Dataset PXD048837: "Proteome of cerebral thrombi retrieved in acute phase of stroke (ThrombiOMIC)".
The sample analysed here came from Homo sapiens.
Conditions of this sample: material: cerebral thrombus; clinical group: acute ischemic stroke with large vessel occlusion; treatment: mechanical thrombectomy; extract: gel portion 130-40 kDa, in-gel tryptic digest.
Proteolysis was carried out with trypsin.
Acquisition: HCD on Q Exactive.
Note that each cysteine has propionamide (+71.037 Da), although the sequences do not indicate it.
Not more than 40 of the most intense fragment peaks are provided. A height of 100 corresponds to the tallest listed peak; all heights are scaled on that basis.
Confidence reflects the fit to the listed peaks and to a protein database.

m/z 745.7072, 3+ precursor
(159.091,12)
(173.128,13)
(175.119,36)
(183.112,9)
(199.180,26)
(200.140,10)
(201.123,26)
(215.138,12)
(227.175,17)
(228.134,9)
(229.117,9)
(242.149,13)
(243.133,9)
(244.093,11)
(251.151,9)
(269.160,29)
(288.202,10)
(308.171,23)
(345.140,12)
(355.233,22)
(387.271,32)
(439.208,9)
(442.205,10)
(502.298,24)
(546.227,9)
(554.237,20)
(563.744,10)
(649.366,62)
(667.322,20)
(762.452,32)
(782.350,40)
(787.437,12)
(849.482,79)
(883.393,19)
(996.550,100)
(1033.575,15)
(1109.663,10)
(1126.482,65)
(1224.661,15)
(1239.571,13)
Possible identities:
1. GLHMDLDTQDIFSLFDVLR (99%)
Modifications: none
Precursor error: -2.0 ppm
Intensity explained: 78%
Bond coverage: 16 of 18
Precursor neutral mass: 2234.100 Da
Peptide ends: one end was not made by the enzyme
Stretches of unproven order: G1-H3
Assignments: 173.128 is internal-SL-CO; 175.119 is y(1); 183.112 is internal-SL-H2O; 201.123 is internal-SL; 229.117 is internal-DL; 244.093 is internal-QD; 251.151 is internal-LH; 288.202 is y(2); 308.171 is b(3); 345.140 is internal-DTQ; 387.271 is y(3); 439.208 is b(4); 442.205 is b(8)^2; 502.298 is y(4); 554.237 is b(5); 563.744 is b(10)^2; 649.366 is y(5); 667.322 is b(6); 762.452 is y(6); 782.350 is b(7); 849.482 is y(7); 883.393 is b(8); 996.550 is y(8); 1126.482 is b(10); 1224.661 is y(10); 1239.571 is b(11)